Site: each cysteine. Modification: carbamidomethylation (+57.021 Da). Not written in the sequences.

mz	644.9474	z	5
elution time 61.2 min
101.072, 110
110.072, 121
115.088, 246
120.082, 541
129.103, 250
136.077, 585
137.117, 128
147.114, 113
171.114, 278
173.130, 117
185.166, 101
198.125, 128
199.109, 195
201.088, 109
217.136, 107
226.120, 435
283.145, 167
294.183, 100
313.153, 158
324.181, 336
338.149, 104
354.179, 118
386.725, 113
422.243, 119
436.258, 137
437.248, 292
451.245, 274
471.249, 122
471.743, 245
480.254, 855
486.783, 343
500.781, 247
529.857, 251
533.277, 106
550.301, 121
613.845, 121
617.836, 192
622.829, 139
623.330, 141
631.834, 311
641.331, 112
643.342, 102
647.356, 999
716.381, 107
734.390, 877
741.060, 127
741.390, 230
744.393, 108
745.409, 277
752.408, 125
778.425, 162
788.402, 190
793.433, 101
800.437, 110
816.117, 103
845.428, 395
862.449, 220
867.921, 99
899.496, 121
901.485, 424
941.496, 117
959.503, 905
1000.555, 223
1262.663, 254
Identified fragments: y1 = 147.114, y2 = 294.183, y3 = 422.243, y4 = 550.301, y5 = 647.356, y5^2 = 324.181, y6 = 734.390, y7 = 862.449, y8 = 959.503, y8^2 = 480.254, y19^3 = 741.060, b2 = 199.109, b4 = 313.153, b7 = 641.331, b8 = 788.402, b9 = 901.485, b9^2 = 451.245, b10 = 1000.555, b10^2 = 500.781, y1-H2O = 129.103, y4-NH3 = 533.277, y6-H2O = 716.381, y7-NH3 = 845.428, y8-H2O = 941.496, y8-H2O^2 = 471.249, y8-NH3^2 = 471.743, a2 = 171.114, int(PQ-CO) = 198.125, int(PQ) = 226.120, int(PGGA) = 283.145, int(PQQ) = 354.179, immonium Q = 101.072, immonium F = 120.082, immonium Y = 136.077, y19^3 isotope = 741.390
Sequence: TPGGAKEFLVPSREPGKFYSLPQSPQQFK, probability 0.99
Calculated mass: 3219.6717 Da | Bond coverage: 14 of 28 | Protein's organism: Homo sapiens | Residues whose order the peaks leave open: T1-P2, A5-E7, P11-L21

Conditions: Sample organism: Homo sapiens. Sample details: extract: whole proteome; method: triplex SILAC (light/medium/heavy), basic reversed-phase fractionation, Q Exactive; silac mix: light DMSO, medium lenalidomide 1 uM, heavy lenalidomide 10 uM; fraction: 19. Digest: trypsin. Fragmentation technique: HCD.